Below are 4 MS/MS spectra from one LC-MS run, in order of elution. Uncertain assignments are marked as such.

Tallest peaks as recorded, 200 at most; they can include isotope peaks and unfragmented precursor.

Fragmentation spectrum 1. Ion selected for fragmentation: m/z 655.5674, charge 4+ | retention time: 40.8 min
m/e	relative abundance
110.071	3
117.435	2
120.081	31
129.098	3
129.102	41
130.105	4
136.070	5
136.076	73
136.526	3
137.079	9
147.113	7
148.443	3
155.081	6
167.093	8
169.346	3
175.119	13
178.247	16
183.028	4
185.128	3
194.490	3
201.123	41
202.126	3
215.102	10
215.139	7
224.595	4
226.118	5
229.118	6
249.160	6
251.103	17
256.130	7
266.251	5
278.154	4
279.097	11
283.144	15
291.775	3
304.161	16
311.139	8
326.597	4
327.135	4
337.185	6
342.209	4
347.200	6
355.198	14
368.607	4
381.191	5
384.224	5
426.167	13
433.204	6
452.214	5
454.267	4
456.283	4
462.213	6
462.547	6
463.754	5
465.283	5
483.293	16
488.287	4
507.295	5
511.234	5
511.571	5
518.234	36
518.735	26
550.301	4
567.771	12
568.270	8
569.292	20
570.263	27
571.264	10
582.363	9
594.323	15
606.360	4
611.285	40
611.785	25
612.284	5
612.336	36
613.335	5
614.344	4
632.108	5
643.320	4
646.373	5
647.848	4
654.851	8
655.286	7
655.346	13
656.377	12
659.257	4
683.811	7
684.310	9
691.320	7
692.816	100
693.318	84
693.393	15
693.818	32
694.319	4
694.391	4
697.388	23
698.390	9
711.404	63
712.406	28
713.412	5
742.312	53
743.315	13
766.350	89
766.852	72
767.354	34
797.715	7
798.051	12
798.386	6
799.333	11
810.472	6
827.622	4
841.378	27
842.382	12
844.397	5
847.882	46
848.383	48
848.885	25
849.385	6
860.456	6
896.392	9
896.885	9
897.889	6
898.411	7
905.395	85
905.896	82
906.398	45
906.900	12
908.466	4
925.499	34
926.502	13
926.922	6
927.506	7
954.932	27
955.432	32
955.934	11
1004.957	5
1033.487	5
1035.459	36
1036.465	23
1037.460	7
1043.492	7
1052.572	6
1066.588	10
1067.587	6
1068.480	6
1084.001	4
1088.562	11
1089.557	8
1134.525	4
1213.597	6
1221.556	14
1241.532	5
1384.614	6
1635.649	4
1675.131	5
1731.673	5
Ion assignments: 175.12 y1 +R, 304.16 y2 +E, 433.20 y3 +E, 570.26 y4 +H, 742.31 y6 +GD, 841.38 y7 +V, 1035.46 y8 +H[Carbamidomethyl], 518.23 y8^2, 1134.53 y9 +V, 567.77 y9^2, 1221.56 y10 +S, 611.29 y10^2, 1384.61 y11 +Y, 692.82 y11^2, 462.21 y11^3, 766.35 y12^2 +F, 511.23 y12^3, 847.88 y13^2 +Y, 905.40 y14^2 +D, 954.93 y15^2 +V, 797.72 y20^3, 229.12 b2 +DI, 454.27 b4 +KP, 612.34 b6 +GT, 711.40 b7 +V, 810.47 b8 +V, 925.50 b9 +D, 1088.56 b10 +Y, 683.81 y11-H2O^2, 896.39 y14-H2O^2, 594.32 b6-H2O, 693.39 b7-H2O, 347.20 b7-H2O^2, 908.47 b9-NH3, 201.12 a2, 155.08 internal PG, 215.10 internal VD, 251.10 internal YS, 256.13 internal PGT, 279.10 internal DY, 283.14 internal YF-CO, 311.14 internal YF, 355.20 internal PGTV, 381.19 internal SVH[Carbamidomethyl], 384.22 internal KPGT, 426.17 internal DYF, 569.29 internal PGTVVD, 110.07 imm. H, 120.08 imm. F, 136.08 imm. Y, 137.08 imm. Y+i, 202.13 a2+i, 462.55 y11^3+i, 511.57 y12^3+i, 518.74 y8^2+i, 568.27 y9^2+i, 571.26 y4+i, 611.79 y10^2+i, 612.28 y10^2+2i, 613.34 b6+i, 684.31 y11-H2O^2+i, 693.32 y11^2+i, 693.82 y11^2+2i, 694.32 y11^2+3i, 694.39 b7-H2O+i, 712.41 b7+i, 713.41 b7+2i, 743.32 y6+i, 766.85 y12^2+i, 767.35 y12^2+2i, 798.05 y20^3+i, 798.39 y20^3+2i, 842.38 y7+i, 848.38 y13^2+i, 848.89 y13^2+2i, 849.39 y13^2+3i, 905.90 y14^2+i, 906.40 y14^2+2i, 906.90 y14^2+3i, 926.50 b9+i, 927.51 b9+2i, 955.43 y15^2+i, 955.93 y15^2+2i, 1036.47 y8+i, 1037.46 y8+2i, 1089.56 b10+i
Sequence: DIKPGTVVDYFYSVH[Carbamidomethyl]VGDHEER - fair
Measured neutral mass: 2618.240 Da

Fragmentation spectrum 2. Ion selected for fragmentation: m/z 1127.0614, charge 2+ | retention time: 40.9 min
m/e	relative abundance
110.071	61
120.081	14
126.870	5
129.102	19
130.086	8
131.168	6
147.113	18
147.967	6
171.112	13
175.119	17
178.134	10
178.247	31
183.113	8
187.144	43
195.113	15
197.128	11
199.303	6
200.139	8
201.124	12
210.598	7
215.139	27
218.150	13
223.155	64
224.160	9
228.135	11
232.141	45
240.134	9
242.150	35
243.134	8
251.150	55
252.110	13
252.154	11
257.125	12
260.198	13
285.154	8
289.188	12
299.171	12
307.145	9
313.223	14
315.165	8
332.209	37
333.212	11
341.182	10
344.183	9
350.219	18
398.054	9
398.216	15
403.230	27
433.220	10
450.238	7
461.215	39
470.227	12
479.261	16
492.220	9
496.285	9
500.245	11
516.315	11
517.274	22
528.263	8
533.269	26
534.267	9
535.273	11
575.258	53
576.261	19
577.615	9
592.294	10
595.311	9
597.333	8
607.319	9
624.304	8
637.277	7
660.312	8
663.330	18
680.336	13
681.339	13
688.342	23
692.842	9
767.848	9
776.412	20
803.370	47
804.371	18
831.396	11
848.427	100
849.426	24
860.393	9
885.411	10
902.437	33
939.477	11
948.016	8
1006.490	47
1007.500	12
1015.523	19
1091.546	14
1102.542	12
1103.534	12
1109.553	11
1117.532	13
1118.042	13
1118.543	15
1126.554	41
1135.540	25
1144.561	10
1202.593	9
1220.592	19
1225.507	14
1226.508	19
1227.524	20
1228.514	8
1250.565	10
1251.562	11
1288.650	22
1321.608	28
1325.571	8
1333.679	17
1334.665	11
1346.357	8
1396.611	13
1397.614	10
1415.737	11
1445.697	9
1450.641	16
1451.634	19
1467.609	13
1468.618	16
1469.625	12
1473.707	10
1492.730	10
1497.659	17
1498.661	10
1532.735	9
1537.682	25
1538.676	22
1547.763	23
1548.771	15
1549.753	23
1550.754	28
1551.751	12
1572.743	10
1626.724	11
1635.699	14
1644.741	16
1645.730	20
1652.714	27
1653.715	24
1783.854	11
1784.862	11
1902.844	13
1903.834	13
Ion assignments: 147.11 y1 +K, 398.22 y3 +HN, 535.27 y4 +H, 592.29 y5 +G, 663.33 y6 +A, 776.41 y7 +L, 939.48 y8 +Y, 1102.54 y9 +Y, 1288.65 y11 +SV, 1492.73 y13 +GF, 1549.75 y14 +G, 1783.85 y16 +SF, 171.11 b2 +LG, 242.15 b3 +A, 129.10 y1-H2O, 130.09 y1-NH3, 1532.74 y14-NH3, 110.07 imm. H, 120.08 imm. F, 1550.75 y14+i, 1551.75 y14+2i, 1784.86 y16+i
Sequence: LGAVGASFGGFSVYYLAGHHNK picked at isotope +1 - good
Intensity explained: 16%
Measured neutral mass: 2252.108 Da (M+1 peak)

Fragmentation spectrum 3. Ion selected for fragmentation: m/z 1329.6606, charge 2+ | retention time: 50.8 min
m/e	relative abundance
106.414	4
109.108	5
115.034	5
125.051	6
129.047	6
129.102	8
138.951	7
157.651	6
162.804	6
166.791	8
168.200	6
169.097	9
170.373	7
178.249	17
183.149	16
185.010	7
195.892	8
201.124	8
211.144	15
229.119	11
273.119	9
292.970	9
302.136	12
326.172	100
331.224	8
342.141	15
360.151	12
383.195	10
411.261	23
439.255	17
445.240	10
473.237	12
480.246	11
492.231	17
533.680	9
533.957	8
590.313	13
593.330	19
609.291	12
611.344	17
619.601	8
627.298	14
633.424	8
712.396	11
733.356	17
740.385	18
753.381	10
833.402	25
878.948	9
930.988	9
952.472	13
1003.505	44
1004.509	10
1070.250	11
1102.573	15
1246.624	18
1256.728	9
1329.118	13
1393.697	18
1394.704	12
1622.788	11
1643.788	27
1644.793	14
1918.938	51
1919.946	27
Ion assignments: 492.23 y4, 833.40 y7 +NQV, 1003.51 y9 +GI, 1102.57 y10 +V, 1246.62 y12 +GS, 1393.70 y13 +F, 1918.94 y18, 211.14 b2 +PI, 326.17 b3 +D, 439.26 b4 +I, 611.34 b6 +TA, 740.39 b7 +E, 129.10 y1-H2O, 593.33 b6-H2O, 183.15 a2, 411.26 a4, 169.10 internal PA, 201.12 internal ID-CO, 229.12 internal ID, 302.14 internal TAE, 1004.51 y9+i, 1394.70 y13+i, 1919.95 y18+i
Sequence: PIDITAEPAELDFGSVGINQVSEEK - good
Intensity explained: 55%
Measured neutral mass: 2657.307 Da

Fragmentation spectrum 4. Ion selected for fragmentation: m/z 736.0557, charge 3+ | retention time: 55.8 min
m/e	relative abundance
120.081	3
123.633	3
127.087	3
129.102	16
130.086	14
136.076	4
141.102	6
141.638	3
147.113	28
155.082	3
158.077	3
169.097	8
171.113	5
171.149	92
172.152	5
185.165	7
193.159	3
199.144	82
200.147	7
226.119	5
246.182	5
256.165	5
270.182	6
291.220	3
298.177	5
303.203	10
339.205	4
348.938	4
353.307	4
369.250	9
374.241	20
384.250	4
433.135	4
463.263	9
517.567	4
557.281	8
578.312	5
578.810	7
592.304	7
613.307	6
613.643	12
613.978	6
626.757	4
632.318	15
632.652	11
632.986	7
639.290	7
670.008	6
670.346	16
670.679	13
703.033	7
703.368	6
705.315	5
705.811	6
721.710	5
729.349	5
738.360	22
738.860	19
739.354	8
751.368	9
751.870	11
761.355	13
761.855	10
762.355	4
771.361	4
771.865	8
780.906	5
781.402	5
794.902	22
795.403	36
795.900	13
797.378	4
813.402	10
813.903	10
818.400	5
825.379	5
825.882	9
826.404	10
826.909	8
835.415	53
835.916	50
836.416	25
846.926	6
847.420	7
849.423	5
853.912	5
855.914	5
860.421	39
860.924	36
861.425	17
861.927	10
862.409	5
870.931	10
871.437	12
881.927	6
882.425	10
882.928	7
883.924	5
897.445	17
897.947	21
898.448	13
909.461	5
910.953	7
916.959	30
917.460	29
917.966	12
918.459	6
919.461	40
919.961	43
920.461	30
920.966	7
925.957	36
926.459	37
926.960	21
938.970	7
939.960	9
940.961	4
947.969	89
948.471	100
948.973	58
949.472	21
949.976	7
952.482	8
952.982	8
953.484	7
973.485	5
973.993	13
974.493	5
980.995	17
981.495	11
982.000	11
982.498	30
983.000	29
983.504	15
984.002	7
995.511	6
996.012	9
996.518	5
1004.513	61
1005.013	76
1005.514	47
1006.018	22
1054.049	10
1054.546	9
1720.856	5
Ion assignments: 147.11 y1 +K, 246.18 y2 +V, 303.20 y3 +G, 374.24 y4 +A, 751.37 y13^2, 835.42 y15^2 +PA, 870.93 y16^2 +A, 919.46 y17^2 +P, 947.97 y18^2 +G, 632.32 y18^3, 1004.51 y19^2 +I, 670.01 y19^3, 1054.05 y20^2 +V, 703.03 y20^3, 199.14 b2 +VV, 369.25 b4 +IG, 129.10 y1-H2O, 130.09 y1-NH3, 826.40 y15-H2O^2, 910.95 y17-NH3^2, 938.97 y18-H2O^2, 995.51 y19-H2O^2, 171.15 a2, 127.09 internal GP-CO, 141.10 internal PA-CO, 155.08 internal GP, 169.10 internal PA, 171.11 internal IG, 226.12 internal GPA, 270.18 internal VIG, 339.21 internal IGPA, 136.08 imm. Y, 172.15 a2+i, 200.15 b2+i, 632.65 y18^3+i, 632.99 y18^3+2i, 703.37 y20^3+i, 751.87 y13^2+i, 826.91 y15-H2O^2+i, 835.92 y15^2+i, 836.42 y15^2+2i, 871.44 y16^2+i, 919.96 y17^2+i, 920.46 y17^2+2i, 920.97 y17^2+3i, 948.47 y18^2+i, 948.97 y18^2+2i, 949.47 y18^2+3i, 996.01 y19-H2O^2+i, 996.52 y19-H2O^2+2i, 1005.01 y19^2+i, 1005.51 y19^2+2i, 1006.02 y19^2+3i, 1054.55 y20^2+i
Sequence: VVIGPAPAPITEYELMIAGVK + a calcium ion in place of two protons (+37.947 Da) (site open) - good
Measured neutral mass: 2205.145 Da

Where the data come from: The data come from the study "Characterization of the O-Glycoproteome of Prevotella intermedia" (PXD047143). Sampled organism(s): Prevotella intermedia ATCC 25611 = DSM 20706. The proteins underwent trypsin digestion. Measurements were performed with Orbitrap Fusion Lumos as the instrument.